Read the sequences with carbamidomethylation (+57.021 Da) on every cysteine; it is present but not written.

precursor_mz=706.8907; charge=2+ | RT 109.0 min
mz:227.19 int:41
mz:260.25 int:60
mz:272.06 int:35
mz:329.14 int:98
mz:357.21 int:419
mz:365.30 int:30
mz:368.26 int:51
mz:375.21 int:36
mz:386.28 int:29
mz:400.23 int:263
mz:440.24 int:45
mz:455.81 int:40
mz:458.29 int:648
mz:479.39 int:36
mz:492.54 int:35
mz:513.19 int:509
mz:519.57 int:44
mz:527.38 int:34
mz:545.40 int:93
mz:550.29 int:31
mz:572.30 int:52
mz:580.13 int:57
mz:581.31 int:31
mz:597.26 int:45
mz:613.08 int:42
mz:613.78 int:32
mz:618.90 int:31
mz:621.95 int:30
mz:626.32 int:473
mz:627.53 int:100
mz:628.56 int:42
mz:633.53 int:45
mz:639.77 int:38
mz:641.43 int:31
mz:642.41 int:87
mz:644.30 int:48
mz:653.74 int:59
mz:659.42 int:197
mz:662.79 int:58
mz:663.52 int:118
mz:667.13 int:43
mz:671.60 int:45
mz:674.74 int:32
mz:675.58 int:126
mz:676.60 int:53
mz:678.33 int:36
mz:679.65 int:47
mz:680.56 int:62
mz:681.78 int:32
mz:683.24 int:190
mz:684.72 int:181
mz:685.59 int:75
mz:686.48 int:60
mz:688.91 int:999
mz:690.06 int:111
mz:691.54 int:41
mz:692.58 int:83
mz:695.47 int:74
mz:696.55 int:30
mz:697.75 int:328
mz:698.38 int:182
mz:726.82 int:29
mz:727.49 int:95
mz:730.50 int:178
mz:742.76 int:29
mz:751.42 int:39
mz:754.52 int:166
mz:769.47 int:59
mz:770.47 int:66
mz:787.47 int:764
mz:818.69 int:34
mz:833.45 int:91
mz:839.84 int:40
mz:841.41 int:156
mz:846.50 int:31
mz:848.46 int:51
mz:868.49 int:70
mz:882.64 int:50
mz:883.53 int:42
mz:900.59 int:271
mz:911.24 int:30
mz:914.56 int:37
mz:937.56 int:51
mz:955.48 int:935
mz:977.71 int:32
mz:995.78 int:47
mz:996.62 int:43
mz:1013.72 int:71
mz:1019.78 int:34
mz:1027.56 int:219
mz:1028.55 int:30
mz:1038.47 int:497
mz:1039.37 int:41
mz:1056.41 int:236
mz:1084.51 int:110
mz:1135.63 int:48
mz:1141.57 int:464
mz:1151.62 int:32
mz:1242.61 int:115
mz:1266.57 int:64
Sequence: [Carbamyl]-DAVAIIGANSTPLK
Confidence: fairly high
Modified residues: carbamylation on the N-terminus
Formula: C61H105N17O21
Theoretical neutral mass: 1411.7671 Da
Precursor error: -0.2 ppm
Protein: NADH dehydrogenase-like protein YjlD (yjlD, P80861)
Species: Bacillus subtilis
Labelled peaks: y2 +LK (260.25), y3 +P (357.21), y4 +T (458.29), y5 +S (545.40), y6 +N (659.42), y7 +A (730.50), y8 +G (787.47), y9 +I (900.59), y10 +I (1013.72), y11 +A (1084.51), b3 +[Carbamyl]-DAV (329.14), b4 +A (400.23), b5 +I (513.19), b6 +I (626.32), b7 +G (683.24), b8 +A (754.52), b9 +N (868.49), b10 +S (955.48), b11 +T (1056.41), b13 +PL (1266.57), y4-H2O (440.24), y5-H2O (527.38), y6-H2O (641.43), y6-NH3 (642.41), y8-H2O (769.47), y8-NH3 (770.47), b10-H2O (937.56), b11-H2O (1038.47), b12-H2O (1135.63), p-H2O^2 (697.75)

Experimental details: The sample analysed here came from Bacillus subtilis subsp. subtilis str. 168. Sample conditions: strain: 168 trp+; material: cells; extract: Lys-C digest; method: LTQ Orbitrap Elite, CID. Fragmented using CID. Fragment m/z values are accurate only to about 0.5.